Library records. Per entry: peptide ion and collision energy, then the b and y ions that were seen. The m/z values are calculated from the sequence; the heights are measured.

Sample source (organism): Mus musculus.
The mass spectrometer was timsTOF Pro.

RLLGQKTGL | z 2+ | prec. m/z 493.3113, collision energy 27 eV
383.277	54 "b3"
418.266	66 "y4"
440.298	44 "b4"
568.357	51 "b5"
696.452	56 "b6"
797.499	82 "b7"
829.514	49 "y8"
854.521	100 "b8"

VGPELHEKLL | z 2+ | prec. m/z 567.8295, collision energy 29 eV
373.281	40 "y3"
383.193	57 "b4"
496.277	33 "b5"
502.324	35 "y4"
633.336	47 "b6"
639.382	100 "y5"
752.466	62 "y6"
762.378	56 "b7"
881.509	29 "y7"
890.473	52 "b8"
978.562	29 "y8"
1003.557	10 "b9"
1035.583	47 "y9"

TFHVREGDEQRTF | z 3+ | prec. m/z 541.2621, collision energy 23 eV
386.182	46 "b3"
471.725	77 "b8++"
536.246	34 "b9++"
569.268	46 "y9++"
618.802	47 "y10++"
680.336	58 "y5"
687.331	100 "y11++"
760.866	40 "y12++"
795.363	32 "y6"
852.385	24 "y7"
981.427	7 "y8"

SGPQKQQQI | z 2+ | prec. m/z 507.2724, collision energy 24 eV
498.267	100 "b5"
626.326	26 "b6"
644.373	74 "y5"
754.384	41 "b7"
772.431	36 "y6"
869.484	45 "y7"
882.443	38 "b8"

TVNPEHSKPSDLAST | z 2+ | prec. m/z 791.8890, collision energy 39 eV
315.166	100 "b3"
391.219	57 "y4"
412.219	83 "b4"
541.262	69 "b5"
678.321	50 "b6"
690.330	84 "y7"
765.353	57 "b7"
818.425	64 "y8"
893.448	10 "b8"
905.457	11 "y9"
990.500	10 "b9"
1042.516	48 "y10"